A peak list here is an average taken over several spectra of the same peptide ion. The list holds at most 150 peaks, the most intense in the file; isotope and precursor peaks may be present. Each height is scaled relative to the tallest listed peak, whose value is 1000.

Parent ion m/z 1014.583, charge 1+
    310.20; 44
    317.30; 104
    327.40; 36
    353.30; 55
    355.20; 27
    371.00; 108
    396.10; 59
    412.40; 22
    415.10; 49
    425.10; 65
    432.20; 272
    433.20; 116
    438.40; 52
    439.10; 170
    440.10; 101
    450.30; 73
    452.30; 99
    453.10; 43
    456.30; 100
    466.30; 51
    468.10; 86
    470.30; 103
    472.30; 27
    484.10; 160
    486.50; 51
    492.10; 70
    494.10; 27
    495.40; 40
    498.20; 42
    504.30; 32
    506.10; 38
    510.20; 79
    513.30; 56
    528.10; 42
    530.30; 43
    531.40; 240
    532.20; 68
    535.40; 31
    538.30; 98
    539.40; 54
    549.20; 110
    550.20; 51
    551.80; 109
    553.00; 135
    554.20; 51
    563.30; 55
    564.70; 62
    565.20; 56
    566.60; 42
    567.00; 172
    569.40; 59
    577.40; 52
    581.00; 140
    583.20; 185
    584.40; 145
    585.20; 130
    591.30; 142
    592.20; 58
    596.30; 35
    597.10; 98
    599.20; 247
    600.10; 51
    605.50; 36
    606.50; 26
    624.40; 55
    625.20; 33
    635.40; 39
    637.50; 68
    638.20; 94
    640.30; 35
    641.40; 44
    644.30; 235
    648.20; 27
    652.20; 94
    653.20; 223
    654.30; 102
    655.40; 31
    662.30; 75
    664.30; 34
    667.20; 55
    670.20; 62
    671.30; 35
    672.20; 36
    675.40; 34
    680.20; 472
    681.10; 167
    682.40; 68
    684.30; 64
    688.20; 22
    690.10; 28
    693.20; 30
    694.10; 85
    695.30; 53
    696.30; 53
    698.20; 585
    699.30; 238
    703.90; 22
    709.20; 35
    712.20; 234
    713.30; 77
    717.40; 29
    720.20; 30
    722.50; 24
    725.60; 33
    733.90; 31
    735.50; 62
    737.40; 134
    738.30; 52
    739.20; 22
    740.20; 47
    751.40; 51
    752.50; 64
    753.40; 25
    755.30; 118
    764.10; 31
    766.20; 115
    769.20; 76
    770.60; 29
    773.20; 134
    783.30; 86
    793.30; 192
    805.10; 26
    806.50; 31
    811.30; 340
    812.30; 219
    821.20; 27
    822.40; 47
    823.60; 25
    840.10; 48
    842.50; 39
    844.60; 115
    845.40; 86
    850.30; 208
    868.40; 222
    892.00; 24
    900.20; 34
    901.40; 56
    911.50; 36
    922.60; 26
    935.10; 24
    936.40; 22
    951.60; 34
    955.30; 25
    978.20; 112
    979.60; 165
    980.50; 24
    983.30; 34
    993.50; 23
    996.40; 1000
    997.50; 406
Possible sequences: {"LGAEIVDLGK": "firm, 99%"}
Modifications: none | Formula: C45H79N11O15 | Monoisotopic mass: 1013.5757 Da | Share of listed intensity explained: 36% | Protein match: Dual-action ribosomal maturation protein DarP (darP, P0A8X0) | Location: 42-51
Fragment assignments: {"371.00": "b4", "432.20": "y4", "484.10": "b5", "583.20": "b6", "644.30": "y6", "680.20": "b7-H2O", "681.10": "b7-H2O isotope", "698.20": "b7", "699.30": "b7 isotope", "755.30": "y7-H2O", "773.20": "y7", "783.30": "a8", "793.30": "b8-H2O", "811.30": "b8", "812.30": "b8 isotope", "850.30": "b9-H2O", "868.40": "b9", "996.40": "prec-H2O"}

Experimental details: The sample originates from Escherichia coli. MS/MS fragmentation: CID. MS2 resolution: low (0.5 m/z tolerance).